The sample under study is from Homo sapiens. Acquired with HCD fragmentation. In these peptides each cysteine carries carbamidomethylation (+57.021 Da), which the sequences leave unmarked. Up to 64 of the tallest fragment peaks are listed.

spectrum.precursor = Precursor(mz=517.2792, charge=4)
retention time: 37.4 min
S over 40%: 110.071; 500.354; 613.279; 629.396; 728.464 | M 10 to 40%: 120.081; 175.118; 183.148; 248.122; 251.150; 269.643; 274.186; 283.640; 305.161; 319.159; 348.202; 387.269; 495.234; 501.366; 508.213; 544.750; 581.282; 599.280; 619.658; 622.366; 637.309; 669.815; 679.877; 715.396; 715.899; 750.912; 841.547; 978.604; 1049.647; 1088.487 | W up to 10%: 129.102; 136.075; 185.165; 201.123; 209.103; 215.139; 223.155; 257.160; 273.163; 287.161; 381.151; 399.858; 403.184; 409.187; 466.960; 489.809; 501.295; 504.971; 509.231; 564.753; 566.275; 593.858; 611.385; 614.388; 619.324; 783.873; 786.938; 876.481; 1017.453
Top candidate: PLHM(+15.99)AAADGHAHIVELLVR (prob. 99%)
Modifications: oxidation on M4; Chemical formula: C91H148N28O25S; Monoisotopic mass: 2065.0891 Da; Precursor mass error: -0.7 ppm; Residues the ladder does not order: P1-L2
Labelled peaks: 110.071 -> H immonium | 175.118 -> y(1) | 183.148 -> a(2) | 209.103 -> internal-HA | 223.155 -> internal-LH-CO | 248.122 -> b(4)^2+ | 251.150 -> internal-LH | 257.160 -> y(2)-NH3 | 274.186 -> y(2) | 283.640 -> b(5)^2+ | 319.159 -> b(6)^2+ | 348.202 -> b(3) | 381.151 -> internal-ADGH | 387.269 -> y(3) | 403.184 -> b(8)-H2O^2+ | 409.187 -> b(12)^3+ | 489.809 -> y(8)^2+ | 495.234 -> b(4) | 500.354 -> y(4) | 509.231 -> b(10)^2+ | 544.750 -> b(11)^2+ | 566.275 -> b(5) | 593.858 -> y(10)^2+ | 611.385 -> y(5)-H2O | 613.279 -> b(12)^2+ | 619.324 -> y(17)^3+ | 619.658 -> y(17)^3+ M+1 | 622.366 -> y(11)^2+ | 629.396 -> y(5) | 637.309 -> b(6) | 669.815 -> b(13)^2+ | 679.877 -> y(12)^2+ | 715.396 -> y(13)^2+ | 715.899 -> y(13)^2+ M+1 | 728.464 -> y(6) | 750.912 -> y(14)^2+ | 783.873 -> b(15)^2+ | 841.547 -> y(7) | 978.604 -> y(8) | 1017.453 -> b(10) | 1049.647 -> y(9) | 1088.487 -> b(11)